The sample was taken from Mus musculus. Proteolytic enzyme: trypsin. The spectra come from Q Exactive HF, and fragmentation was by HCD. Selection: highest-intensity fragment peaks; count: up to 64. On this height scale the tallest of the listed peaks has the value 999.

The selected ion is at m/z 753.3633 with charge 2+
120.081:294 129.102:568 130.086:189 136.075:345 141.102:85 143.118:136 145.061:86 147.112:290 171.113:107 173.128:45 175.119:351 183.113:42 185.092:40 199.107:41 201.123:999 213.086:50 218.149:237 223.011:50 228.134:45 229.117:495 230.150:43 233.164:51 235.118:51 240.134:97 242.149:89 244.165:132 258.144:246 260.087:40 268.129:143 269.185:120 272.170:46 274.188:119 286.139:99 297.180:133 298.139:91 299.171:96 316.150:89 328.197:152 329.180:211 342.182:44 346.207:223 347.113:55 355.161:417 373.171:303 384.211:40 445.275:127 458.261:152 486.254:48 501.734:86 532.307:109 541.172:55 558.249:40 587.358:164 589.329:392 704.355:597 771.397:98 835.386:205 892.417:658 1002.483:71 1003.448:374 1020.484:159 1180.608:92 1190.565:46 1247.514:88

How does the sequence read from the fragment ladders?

The 2+ precursor ion, m/z 753.3633, has neutral mass 1504.712 Da.

y ions: C-terminus first, starting mass water plus a proton (19.018):
y1 147.112: +128.094 = K
y2 218.149: +71.037 = A
y3 346.207: +128.058 = Q
y4 445.275: +99.068 = V
y5 532.307: +87.032 = S
y6 589.329: +57.022 = G
y7 704.355: +115.026 = a mass that would fit D
y8 835.386: +131.031 = M
y9 892.417: +57.031 = G
y10 1020.484: +128.067 = Q
Taking the last y ion from MH+ leaves 485.24 = unidentified residues

Series: b; read from: N-terminus; start: a proton (1.007):
b2 229.117: +228.110 = a mass that would fit D + L/I, or E + V, or M + P
b3 316.150: +87.033 = S
b4 373.171: +57.021 = G
b5 486.254: +113.083 = L/I

These steps get as far as <228.110>SGLQGM<115.026>GSVQAK, leaving the gaps open. Leu and Ile weigh the same, so both are written L.

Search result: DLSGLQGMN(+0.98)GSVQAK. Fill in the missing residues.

The gap of 228.110 is DL, calculated 228.111.
The gap of 115.026 is N(+0.98), calculated 115.027.
Its calculated mass is 1504.719 Da, and the precursor gives 1504.712.

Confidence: 0.99
Fragment assignments: 147.11 -> y(1); 218.15 -> y(2); 346.21 -> y(3); 445.28 -> y(4); 532.31 -> y(5); 589.33 -> y(6); 704.36 -> y(7); 835.39 -> y(8); 892.42 -> y(9); 1020.48 -> y(10); 229.12 -> b(2); 316.15 -> b(3); 373.17 -> b(4); 486.25 -> b(5); 129.10 -> y(1)-H2O; 130.09 -> y(1)-NH3; 328.20 -> y(3)-H2O; 329.18 -> y(3)-NH3; 1003.45 -> y(10)-NH3; 501.73 -> y(10)-H2O++; 298.14 -> b(3)-H2O; 355.16 -> b(4)-H2O; 201.12 -> a(2); 458.26 -> a(5); 143.12 -> int. GL-CO; 145.06 -> int. SG; 171.11 -> int. GL; 228.13 -> int. VQ; 240.13 -> int. LSG-H2O; 242.15 -> int. LQ; 258.14 -> int. LSG; 260.09 -> int. N(+0.98)GS; 299.17 -> int. GLQ